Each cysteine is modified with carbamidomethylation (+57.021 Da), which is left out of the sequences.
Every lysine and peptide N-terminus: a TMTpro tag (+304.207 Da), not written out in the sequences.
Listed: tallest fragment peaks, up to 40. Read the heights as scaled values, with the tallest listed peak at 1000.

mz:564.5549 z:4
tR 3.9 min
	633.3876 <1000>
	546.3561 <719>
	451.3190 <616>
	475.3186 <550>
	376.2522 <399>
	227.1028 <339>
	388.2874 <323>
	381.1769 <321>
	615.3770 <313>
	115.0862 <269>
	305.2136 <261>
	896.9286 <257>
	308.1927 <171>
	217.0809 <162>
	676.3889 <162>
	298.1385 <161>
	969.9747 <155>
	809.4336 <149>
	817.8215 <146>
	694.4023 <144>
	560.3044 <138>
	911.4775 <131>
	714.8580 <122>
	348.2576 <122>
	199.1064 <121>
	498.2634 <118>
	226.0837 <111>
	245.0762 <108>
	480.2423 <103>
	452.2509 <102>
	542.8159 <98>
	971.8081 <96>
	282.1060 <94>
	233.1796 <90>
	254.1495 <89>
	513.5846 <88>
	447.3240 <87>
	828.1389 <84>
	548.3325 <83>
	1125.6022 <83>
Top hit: AVASPEATVSQTDENK (probable)
Mods: only the fixed ones
Precursor error: -1.5 ppm
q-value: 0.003
Stretches of unproven order: P5-T12, E14-N15
Interpreted peaks: int. PE-CO at 199.11 | int. TD at 217.08 | int. PE at 227.10 | int. DE at 245.08 | int. PEA at 298.14 | cleaved tag at 305.21 | a1+ at 348.26 | b1+ at 376.25 | a2+ at 447.32 | y1+ at 451.32 | b2+ at 475.32 | b3+ at 546.36 | y2-NH3+ at 548.33 | b4-H2O+ at 615.38 | b4+ at 633.39 | y3-H2O+ at 676.39 | y3+ at 694.40 | y4+ at 809.43

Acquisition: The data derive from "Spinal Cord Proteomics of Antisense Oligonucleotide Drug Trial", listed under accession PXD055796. The sample comes from Homo sapiens. Sample conditions: run type: fraction series; material: spinal cord tissue; extract: high-pH reversed-phase peptide fraction; fraction: 56. Enzyme used for proteolysis: trypsin. Data were collected with HCD fragmentation on Orbitrap Astral.